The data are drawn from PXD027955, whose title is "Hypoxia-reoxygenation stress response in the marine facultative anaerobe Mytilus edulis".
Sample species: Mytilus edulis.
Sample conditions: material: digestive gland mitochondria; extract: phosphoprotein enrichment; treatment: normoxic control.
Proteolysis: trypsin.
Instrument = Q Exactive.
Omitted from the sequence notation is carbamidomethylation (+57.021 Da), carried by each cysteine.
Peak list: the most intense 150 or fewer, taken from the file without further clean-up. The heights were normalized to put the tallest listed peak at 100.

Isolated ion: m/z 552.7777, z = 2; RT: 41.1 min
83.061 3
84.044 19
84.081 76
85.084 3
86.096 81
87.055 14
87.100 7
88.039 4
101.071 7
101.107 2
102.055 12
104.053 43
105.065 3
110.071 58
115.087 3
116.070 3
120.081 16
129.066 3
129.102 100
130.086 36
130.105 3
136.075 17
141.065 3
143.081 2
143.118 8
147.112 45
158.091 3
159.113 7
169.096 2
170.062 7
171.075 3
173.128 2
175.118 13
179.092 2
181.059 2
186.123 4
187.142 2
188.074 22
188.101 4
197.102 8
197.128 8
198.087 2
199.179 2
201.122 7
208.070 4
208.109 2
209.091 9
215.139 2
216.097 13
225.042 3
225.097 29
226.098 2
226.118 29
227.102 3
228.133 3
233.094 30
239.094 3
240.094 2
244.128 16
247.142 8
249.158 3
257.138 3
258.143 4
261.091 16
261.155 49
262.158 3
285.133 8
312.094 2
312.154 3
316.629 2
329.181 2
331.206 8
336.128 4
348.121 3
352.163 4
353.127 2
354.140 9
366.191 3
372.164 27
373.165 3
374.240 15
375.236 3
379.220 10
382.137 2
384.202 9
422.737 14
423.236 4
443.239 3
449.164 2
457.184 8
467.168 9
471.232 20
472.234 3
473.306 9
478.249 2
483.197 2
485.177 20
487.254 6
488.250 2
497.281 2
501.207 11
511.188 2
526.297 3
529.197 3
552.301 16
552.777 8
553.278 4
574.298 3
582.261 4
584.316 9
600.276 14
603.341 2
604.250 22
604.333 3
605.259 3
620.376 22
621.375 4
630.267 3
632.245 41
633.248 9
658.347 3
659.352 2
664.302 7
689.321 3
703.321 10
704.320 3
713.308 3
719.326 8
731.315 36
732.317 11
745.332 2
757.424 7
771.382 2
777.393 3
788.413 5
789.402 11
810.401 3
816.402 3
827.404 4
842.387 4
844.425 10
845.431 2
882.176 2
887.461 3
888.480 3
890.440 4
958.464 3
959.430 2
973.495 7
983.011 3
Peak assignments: 147.11 [y1 +K] | 261.16 [y2 +N] | 374.24 [y3 +I] | 473.31 [y4 +V] | 620.38 [y5 +F] | 757.42 [y6 +H] | 379.22 [y6++] | 422.74 [y7++ +S] | 973.50 [y8 +E] | 487.25 [y8++] | 261.09 [b2 +ME] | 348.12 [b3 +S] | 485.18 [b4 +H] | 632.25 [b5 +F] | 316.63 [b5++] | 731.32 [b6 +V] | 129.10 [y1-H2O] | 130.09 [y1-NH3] | 244.13 [y2-NH3] | 603.34 [y5-NH3] | 478.25 [y8-H2O++] | 467.17 [b4-H2O] | 713.31 [b6-H2O] | 233.09 [a2] | 457.18 [a4] | 604.25 [a5] | 703.32 [a6] | 552.78 [p++] | 197.10 [int. SH-CO] | 225.10 [int. SH] | 228.13 [int. IN] | 247.14 [int. FV] | 257.14 [int. HF-CO] | 285.13 [int. HF] | 336.13 [int. ESH-H2O] | 354.14 [int. ESH] | 372.16 [int. SHF] | 384.20 [int. HFV] | 471.23 [int. SHFV] | 501.21 [int. ESHF] | 84.04 [imm E-H2O] | 84.08 [imm K-NH3] | 86.10 [imm L/I] | 87.06 [imm N] | 101.11 [imm K] | 102.06 [imm E] | 104.05 [imm M] | 110.07 [imm H] | 120.08 [imm F] | 85.08 [imm K-NH3 M+1] | 87.10 [imm L/I M+1] | 130.11 [y1-H2O M+1] | 226.10 [int. SH M+1] | 262.16 [y2 M+1] | 373.17 [int. SHF M+1] | 423.24 [y7++ M+1] | 472.23 [int. SHFV M+1] | 553.28 [p++ M+1] | 621.38 [y5 M+1] | 633.25 [b5 M+1] | 704.32 [a6 M+1] | 732.32 [b6 M+1]
Proposed sequence: MESHFVINK
Est. probability: 99%
Modified residues: none; Calculated monoisotopic mass: 1103.5434 Da; Mass error: -2.3 ppm; Share of listed intensity explained: 72%; Cleavages seen: 8 of 8; From protein: ERGIC1 (MEDL_16667, A0A8S3QZH7); Organism: Mytilus edulis